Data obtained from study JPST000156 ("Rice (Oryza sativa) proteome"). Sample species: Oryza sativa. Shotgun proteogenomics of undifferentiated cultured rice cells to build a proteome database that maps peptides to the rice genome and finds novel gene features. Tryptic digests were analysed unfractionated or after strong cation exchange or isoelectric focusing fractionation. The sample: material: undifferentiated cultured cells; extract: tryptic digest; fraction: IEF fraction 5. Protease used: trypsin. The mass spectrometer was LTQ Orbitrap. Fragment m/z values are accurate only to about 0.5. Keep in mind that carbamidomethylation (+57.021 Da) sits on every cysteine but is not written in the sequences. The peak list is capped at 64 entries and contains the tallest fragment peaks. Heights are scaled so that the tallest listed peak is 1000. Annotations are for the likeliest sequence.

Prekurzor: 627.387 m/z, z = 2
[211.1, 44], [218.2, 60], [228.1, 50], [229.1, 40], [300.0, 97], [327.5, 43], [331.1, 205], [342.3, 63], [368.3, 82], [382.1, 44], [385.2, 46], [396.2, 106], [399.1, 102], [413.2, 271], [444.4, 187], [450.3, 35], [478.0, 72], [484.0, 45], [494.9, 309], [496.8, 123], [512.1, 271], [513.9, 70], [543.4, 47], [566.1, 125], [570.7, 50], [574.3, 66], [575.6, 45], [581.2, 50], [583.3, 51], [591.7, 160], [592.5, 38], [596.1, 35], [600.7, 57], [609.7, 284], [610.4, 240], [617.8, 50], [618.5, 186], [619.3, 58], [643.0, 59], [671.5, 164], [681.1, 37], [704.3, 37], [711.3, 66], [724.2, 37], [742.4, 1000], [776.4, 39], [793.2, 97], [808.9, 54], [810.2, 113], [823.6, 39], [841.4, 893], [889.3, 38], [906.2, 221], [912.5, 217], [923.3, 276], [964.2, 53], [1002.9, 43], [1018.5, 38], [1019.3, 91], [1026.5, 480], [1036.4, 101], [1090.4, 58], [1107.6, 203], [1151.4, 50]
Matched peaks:
| m/z | ion |
|---|---|
| 211.1 | b2-NH3 |
| 218.2 | y2 |
| 228.1 | b2 |
| 331.1 | y3 |
| 385.2 | a4 |
| 396.2 | b4-NH3 |
| 413.2 | b4 |
| 444.4 | y4 |
| 512.1 | b5 |
| 513.9 | y10++ |
| 543.4 | y5 |
| 566.1 | b6-NH3 |
| 570.7 | y11++ |
| 583.3 | b6 |
| 618.5 | parent-H2O++ |
| 711.3 | b7 |
| 742.4 | y7 |
| 793.2 | b8-NH3 |
| 810.2 | b8 |
| 841.4 | y8 |
| 912.5 | y9 |
| 1018.5 | b10-H2O |
| 1026.5 | y10 |
| 1036.4 | b10 |
| 1090.4 | b11-NH3 |
| 1107.6 | b11 |
Plausible peptides: {"INNAVAQVLLAK": "99%"}
Modified residues: none | Chemical formula: C56H100N16O16 | Bonds covered: 11 of 11 | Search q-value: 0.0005 | From protein: Tryptophan synthase (Os08g0135900, A3BPF1) | Organism: Oryza sativa | Measured neutral mass: 1252.759 Da | Order taken from the database: none